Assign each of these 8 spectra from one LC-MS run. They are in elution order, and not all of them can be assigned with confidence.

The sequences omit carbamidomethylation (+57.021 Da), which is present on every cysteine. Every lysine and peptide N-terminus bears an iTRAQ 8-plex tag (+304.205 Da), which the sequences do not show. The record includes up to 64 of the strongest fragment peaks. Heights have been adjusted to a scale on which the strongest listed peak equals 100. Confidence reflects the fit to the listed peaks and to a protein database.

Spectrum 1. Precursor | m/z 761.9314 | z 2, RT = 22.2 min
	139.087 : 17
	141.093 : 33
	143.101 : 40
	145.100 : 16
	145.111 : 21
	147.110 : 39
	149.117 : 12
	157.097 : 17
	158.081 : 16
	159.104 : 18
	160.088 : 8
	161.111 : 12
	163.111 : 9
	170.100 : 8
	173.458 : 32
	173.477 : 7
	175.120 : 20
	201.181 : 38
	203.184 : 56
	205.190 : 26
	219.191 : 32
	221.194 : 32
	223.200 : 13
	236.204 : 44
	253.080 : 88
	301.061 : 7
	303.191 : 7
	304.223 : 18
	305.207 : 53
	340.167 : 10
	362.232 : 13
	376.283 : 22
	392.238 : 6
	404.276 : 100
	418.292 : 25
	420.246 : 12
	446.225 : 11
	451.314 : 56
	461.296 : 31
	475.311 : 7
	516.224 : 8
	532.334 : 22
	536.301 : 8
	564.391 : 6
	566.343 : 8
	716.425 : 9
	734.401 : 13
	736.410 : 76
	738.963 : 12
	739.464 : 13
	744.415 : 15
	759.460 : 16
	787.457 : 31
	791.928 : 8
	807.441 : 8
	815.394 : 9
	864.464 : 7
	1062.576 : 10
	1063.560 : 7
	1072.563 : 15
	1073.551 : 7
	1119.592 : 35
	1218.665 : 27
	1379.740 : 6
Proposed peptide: VGPTGAP[+15.9949]GDK
Match probability: 75%
Not ruled out: something else 25%
Measured neutral mass: 1521.848 Da
Interpreted peaks: a1 (376.283), b1 (404.276), y1 (451.314), b2 (461.296), y2 (566.343), b5 (716.425), y4 (736.410), a6 (759.460), b6 (787.457), y5 (807.441), y6 (864.464), y8 (1062.576), b9 (1072.563), y9 (1119.592)

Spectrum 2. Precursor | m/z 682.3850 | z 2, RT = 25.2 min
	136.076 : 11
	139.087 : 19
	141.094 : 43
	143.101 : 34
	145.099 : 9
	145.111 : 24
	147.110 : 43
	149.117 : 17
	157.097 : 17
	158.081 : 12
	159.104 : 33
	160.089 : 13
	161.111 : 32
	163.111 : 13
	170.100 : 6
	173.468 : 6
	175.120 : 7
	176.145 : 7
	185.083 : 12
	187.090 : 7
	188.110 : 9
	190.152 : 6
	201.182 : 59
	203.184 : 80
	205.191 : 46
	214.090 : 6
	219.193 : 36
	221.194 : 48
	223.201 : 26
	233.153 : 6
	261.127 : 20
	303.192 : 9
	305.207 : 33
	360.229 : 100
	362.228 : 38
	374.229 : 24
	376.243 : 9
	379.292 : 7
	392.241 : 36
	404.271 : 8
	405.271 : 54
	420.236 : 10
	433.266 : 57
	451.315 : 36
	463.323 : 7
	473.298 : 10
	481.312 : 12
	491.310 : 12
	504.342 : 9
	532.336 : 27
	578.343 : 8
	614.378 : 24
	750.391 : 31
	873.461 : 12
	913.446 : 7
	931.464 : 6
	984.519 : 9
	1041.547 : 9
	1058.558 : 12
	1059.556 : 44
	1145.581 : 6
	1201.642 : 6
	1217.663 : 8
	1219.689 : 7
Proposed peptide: SVSGDYK
Match probability: 45%
Not ruled out: something else 55%
Measured neutral mass: 1362.755 Da
Interpreted peaks: imm(Y) (136.076), b1 (392.241), y1 (451.315), a2 (463.323), b2-H2O (473.298), b2 (491.310), b3 (578.343), y2 (614.378), b5 (750.391), y5 (873.461), b6 (913.446)

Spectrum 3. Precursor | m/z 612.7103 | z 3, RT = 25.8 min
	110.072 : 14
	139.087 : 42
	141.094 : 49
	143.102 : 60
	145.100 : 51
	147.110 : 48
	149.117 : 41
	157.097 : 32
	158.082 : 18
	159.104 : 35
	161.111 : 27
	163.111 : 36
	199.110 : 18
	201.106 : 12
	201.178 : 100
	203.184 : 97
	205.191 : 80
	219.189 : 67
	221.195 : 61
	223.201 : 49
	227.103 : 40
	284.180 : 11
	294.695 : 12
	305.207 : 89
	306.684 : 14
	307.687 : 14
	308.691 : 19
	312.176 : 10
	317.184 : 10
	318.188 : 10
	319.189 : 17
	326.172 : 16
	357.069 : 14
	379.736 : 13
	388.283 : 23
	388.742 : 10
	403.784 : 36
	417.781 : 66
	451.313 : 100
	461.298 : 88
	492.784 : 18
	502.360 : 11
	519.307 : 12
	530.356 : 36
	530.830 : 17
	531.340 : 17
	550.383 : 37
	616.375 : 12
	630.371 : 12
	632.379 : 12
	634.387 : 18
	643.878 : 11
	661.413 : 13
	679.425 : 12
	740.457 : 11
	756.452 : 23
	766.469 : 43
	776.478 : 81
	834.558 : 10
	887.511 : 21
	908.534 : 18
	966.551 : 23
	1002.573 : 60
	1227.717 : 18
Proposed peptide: PKPEPEVK
Match probability: 98%
Formula: C63[13C]21H142N19[15N]3O22
Theoretical neutral mass: 1835.1285 Da
Error: -10.5 ppm
Bond coverage: 5 of 7
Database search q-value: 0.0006
Measured neutral mass: 1835.109 Da
Interpreted peaks: y4-H2O²⁺ (379.736), y4²⁺ (388.742), b2²⁺ (417.781), y1 (451.313), y6-H2O²⁺ (492.784), b4²⁺ (530.830), y2 (550.383), b6²⁺ (643.878), y3-H2O (661.413), y3 (679.425), internal KPEP (756.452), y4 (776.478), b2 (834.558), y5-H2O (887.511), y6 (1002.573)

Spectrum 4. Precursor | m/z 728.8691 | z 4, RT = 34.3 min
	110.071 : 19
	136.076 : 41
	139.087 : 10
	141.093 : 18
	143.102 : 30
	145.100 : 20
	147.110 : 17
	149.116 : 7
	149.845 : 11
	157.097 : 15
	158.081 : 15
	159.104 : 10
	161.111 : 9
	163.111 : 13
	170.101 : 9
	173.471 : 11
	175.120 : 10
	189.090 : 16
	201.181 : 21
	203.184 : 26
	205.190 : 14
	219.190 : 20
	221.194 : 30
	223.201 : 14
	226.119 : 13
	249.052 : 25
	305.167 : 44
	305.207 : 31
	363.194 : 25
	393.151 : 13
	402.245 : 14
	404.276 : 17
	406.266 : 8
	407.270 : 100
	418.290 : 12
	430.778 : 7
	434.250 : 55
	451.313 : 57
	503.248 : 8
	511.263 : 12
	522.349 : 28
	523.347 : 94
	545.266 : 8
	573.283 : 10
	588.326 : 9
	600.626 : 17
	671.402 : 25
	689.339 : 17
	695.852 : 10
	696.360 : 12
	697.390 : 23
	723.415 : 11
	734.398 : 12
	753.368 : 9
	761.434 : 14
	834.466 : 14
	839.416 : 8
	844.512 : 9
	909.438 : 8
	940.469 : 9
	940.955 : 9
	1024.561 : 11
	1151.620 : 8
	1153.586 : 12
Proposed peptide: EPGHVEESHAQQTTLEYGYK as its M+1 isotope
Match probability: 85%
Not ruled out: something else 15%
Formula: C114[13C]14H195N33[15N]2O42
Theoretical neutral mass: 2910.4609 Da
Bond coverage: 9 of 19
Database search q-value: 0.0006
Measured neutral mass: 2911.447 Da (M+1 peak)
Interpreted peaks: imm(H) (110.071), imm(Y) (136.076), b4²⁺ (363.194), a1 (406.266), b1 (434.250), y1 (451.313), b12³⁺ (545.266), b3 (588.326), y3 (671.402), b10²⁺ (689.339), b11²⁺ (753.368), y4 (834.466), b14-H2O²⁺ (909.438), y17-H2O²⁺ (1153.586)

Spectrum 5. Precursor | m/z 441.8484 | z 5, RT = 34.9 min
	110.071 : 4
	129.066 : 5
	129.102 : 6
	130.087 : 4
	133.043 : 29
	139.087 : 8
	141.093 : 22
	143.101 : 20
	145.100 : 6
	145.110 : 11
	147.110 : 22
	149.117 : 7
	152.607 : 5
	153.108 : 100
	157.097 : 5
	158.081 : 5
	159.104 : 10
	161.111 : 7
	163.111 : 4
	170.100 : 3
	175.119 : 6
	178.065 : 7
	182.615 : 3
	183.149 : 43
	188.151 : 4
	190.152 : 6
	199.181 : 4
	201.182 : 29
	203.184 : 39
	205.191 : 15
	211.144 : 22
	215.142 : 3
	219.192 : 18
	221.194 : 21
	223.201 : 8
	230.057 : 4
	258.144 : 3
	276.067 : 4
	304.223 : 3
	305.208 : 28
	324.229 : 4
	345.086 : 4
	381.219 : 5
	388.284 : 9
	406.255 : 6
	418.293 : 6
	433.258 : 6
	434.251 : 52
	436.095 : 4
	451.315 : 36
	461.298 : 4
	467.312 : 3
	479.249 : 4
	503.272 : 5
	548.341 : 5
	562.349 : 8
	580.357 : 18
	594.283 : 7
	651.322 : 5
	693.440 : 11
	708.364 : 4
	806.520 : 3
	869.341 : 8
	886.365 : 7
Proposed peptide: ECCDKPLLEK as its M+1 isotope
Match probability: 99%
Formula: C74[13C]21H162N23[15N]3O28S2
Theoretical neutral mass: 2203.2109 Da
Bond coverage: 8 of 9
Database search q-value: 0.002
Measured neutral mass: 2204.206 Da (M+1 peak)
Interpreted peaks: imm(C(cam)) (133.043), a1 (406.255), b1 (434.251), y1 (451.315), y2-H2O (562.349), y2 (580.357), b2 (594.283), b5²⁺ (651.322), y3 (693.440), y4 (806.520), b4 (869.341)

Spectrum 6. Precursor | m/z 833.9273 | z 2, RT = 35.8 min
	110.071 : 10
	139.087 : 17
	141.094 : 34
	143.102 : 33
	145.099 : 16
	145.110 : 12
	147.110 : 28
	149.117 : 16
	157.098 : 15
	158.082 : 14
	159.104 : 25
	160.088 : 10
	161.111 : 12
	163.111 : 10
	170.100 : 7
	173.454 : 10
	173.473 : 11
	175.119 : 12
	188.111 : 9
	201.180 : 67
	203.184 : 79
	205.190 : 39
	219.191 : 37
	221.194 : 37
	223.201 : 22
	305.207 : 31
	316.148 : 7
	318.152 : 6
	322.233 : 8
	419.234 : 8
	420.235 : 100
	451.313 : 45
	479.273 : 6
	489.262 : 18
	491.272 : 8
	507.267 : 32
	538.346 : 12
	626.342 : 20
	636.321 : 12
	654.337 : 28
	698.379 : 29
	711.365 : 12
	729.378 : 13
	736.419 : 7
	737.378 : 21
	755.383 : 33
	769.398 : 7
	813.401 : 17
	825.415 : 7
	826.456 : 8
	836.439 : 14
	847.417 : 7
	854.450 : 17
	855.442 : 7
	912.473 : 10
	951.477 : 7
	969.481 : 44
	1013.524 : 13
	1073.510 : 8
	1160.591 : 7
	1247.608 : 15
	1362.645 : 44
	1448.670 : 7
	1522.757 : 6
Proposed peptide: N[+0.9840]SFTVDCSK
Match probability: 99%
Formula: C57[13C]14H115N17[15N]2O24S
Theoretical neutral mass: 1665.8493 Da
Error: -5.6 ppm
Bond coverage: 8 of 8
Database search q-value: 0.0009
Measured neutral mass: 1665.840 Da
Interpreted peaks: internal TVD (316.148), b1 (420.235), y1 (451.313), a2 (479.273), b2-H2O (489.262), b2 (507.267), y2 (538.346), a3 (626.342), b3-H2O (636.321), b3 (654.337), y3 (698.379), b4-H2O (737.378), b4 (755.383), y4 (813.401), parent-NH3²⁺ (825.415), a5 (826.456), b5-H2O (836.439), b5 (854.450), y5 (912.473), b6-H2O (951.477), b6 (969.481), y6 (1013.524), y7 (1160.591), y8 (1247.608)

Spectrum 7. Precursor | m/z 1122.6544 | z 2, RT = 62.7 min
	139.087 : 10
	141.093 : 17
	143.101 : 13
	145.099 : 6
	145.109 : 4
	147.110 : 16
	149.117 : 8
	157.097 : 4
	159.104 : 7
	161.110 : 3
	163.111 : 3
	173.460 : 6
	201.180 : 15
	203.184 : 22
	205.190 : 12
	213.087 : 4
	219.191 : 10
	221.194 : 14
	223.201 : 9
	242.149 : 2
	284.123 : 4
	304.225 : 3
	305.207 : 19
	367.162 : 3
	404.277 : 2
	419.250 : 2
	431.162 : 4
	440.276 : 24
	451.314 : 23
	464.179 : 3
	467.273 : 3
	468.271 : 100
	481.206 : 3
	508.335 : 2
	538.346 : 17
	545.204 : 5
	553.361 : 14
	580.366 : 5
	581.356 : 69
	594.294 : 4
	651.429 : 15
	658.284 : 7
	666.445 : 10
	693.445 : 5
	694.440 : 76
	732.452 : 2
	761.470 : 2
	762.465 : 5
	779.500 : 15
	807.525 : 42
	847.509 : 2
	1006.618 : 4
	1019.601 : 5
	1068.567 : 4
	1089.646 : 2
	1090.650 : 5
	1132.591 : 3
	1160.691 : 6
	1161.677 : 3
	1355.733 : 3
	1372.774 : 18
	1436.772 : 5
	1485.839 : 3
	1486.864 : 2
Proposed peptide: YILLPDAM[+15.9949]NIQLSK as its M+1 isotope
Match probability: 99%
Formula: C88[13C]14H171N23[15N]2O28S
Theoretical neutral mass: 2242.2857 Da
Bond coverage: 11 of 13
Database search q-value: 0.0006
Measured neutral mass: 2243.294 Da (M+1 peak)
Interpreted peaks: internal PD (213.087), internal IQ (242.149), internal PDA (284.123), a1 (440.276), y1 (451.314), b1 (468.271), y2 (538.346), a2 (553.361), b2 (581.356), y3 (651.429), internal PDAM[+15.9949]NI (658.284), a3 (666.445), b3 (694.440), y4-H2O (761.470), y4-NH3 (762.465), y4 (779.500), b4 (807.525), y6 (1006.618), b6 (1019.601), y7-CH4SO (1089.646), b7 (1090.650), y8-CH4SO (1160.691), y10-CH4SO (1372.774), y10 (1436.772), y11-CH4SO (1485.839)

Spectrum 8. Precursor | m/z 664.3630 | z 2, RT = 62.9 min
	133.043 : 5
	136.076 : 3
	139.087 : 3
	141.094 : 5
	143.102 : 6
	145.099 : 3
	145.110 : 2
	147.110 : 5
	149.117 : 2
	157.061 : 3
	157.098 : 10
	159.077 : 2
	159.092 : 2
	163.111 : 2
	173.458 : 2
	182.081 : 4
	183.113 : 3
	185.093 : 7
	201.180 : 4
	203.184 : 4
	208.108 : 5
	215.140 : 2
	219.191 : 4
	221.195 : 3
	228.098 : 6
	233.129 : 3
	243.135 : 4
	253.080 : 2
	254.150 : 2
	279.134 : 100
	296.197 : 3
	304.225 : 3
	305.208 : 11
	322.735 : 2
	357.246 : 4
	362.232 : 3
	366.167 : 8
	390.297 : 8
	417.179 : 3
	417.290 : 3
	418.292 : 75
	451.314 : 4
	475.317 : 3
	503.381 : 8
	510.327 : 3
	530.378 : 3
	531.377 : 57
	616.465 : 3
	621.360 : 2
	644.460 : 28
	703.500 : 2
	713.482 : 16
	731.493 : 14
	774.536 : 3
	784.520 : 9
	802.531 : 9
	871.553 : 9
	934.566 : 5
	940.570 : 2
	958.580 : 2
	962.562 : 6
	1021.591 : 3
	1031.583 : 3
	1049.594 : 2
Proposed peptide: LILSACSPY
Match probability: 99%
Formula: C53[13C]7H98N13[15N]O17S
Theoretical neutral mass: 1326.7160 Da
Error: -3.4 ppm
Bond coverage: 8 of 8
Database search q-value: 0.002
Measured neutral mass: 1326.711 Da
Interpreted peaks: imm(C(cam)) (133.043), imm(Y) (136.076), internal SP-CO (157.098), internal SA (159.077), y1 (182.081), internal SP (185.093), y2 (279.134), y3 (366.167), a1 (390.297), b1 (418.292), a2 (503.381), b2 (531.377), a3 (616.465), b3 (644.460), a4 (703.500), b4-H2O (713.482), b4 (731.493), a5 (774.536), b5-H2O (784.520), b5 (802.531), a6 (934.566), b6 (962.562), b7-H2O (1031.583), b7 (1049.594)

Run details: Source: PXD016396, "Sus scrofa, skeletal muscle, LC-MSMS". Sample species: Sus scrofa domesticus. Weaned piglets were fed a control diet (1.31% lysine), a lysine-deficient diet (0.83%), or a lysine-deficient diet followed by rescue with the control level, to test whether satellite cells and the mTORC1 pathway mediate lysine-driven muscle growth. Longissimus dorsi muscle from day 28 was analysed by 8-plex iTRAQ proteomics, with the three diet groups multiplexed in each run. The sample: run type: fraction series; strain: Duroc x Landrace x Large White crossbred; material: longissimus dorsi skeletal muscle; multiplexed diets: control (1.31% lysine), lysine deficiency (0.83% lysine), lysine rescue, pooled reference; fraction: 8. Peptides were produced with trypsin as the protease. Run on Orbitrap Fusion, fragmented with HCD.